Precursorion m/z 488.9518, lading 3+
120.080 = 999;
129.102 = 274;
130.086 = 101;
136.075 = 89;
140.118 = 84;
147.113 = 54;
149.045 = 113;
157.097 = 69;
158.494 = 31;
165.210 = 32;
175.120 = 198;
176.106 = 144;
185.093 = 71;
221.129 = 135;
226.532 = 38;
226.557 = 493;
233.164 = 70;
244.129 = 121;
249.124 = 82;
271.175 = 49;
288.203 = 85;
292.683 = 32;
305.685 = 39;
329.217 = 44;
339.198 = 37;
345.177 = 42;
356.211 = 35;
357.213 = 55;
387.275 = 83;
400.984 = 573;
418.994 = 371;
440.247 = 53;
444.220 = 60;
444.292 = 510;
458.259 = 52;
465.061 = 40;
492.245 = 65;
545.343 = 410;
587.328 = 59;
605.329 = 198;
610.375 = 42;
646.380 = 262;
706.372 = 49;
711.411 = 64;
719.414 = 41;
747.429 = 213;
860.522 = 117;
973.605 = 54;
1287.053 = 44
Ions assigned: y1 +R (175.120), y2 +L (288.203), y3 +V (387.275), y4 +G (444.292), y5 +T (545.343), y6 +T (646.380), y7 +T (747.429), y8 +I (860.522), y9 +I (973.605), b2 +FT (249.124), b4 +DK (492.245), b5 +I (605.329), y2-NH3 (271.175), b5-H2O (587.328), a2 (221.129), internal GV-CO (129.102), internal GV (157.097), internal DK (244.129), internal TDK (345.177), internal DKI (357.213), internal TDKI (458.259), Imm-F (120.080)
Sequence: FTDKIITTTGVLR, probability 0.99
Formula: C66H113N17O20
Calculated monoisotopic mass: 1463.8348 Da
Backbone bonds with an ion: 10 of 12
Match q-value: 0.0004
Measured neutral mass: 1463.834 Da

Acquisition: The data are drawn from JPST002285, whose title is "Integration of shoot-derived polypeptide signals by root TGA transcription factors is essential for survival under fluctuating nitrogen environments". Organism: Arabidopsis thaliana. The enzyme used for digestion was trypsin. Instrument: Orbitrap Exploris 480 (fragmentation by HCD).